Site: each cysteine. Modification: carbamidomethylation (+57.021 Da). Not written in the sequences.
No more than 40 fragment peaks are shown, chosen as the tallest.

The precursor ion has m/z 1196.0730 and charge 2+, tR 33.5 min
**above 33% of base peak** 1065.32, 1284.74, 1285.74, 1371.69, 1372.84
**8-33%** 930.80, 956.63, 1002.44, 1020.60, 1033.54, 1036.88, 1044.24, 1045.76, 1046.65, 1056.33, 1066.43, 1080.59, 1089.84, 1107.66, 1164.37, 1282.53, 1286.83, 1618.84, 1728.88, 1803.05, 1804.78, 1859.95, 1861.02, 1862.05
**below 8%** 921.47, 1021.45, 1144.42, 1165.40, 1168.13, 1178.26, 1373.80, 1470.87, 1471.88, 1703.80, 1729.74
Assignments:
- y21++, 1065.32
- y13, 1371.69
- y12, 1284.74
- y13 M+1, 1372.84
- y12 M+1, 1285.74
- b10, 1020.60
- y20++, 1036.88
- b11, 1107.66
- y18, 1859.95
- y9, 1045.76
- y21-H2O++, 1056.33
- y18 M+1, 1861.02
- b10-H2O, 1002.44
- y8 or y18++, 930.80
- y9 M+1, 1046.65
- y17 or b18, 1803.05
- y16-NH3, 1728.88
- b17, 1703.80
- y14, 1470.87
- y14 M+1, 1471.88
- b10 M+1, 1021.45
- y16-NH3 M+1, 1729.74
- b9, 921.47
Possible identities:
- VYGPDGGQM[+15.9949]VSPAADELVAEIEK - 90%
PTMs: oxidation on M9
Chemical formula: C103H163N25O38S
Monoisotopic mass: 2390.1312 Da
Precursor error: +0.1 ppm
Backbone bonds with an ion: 8 of 22
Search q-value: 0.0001

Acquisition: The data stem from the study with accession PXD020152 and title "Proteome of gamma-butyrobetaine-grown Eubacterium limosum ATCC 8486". The sample material stems from Eubacterium limosum. Sample details: strain: ATCC 8486; genome: CP019962.1; material: cells; treatment: gamma-butyrobetaine as growth substrate; dose: 50 mM; medium: defined anaerobic low salt medium. Protease used: trypsin. The mass spectrometer was Orbitrap Fusion. Fragment masses are of low resolution, good to about 0.5 m/z.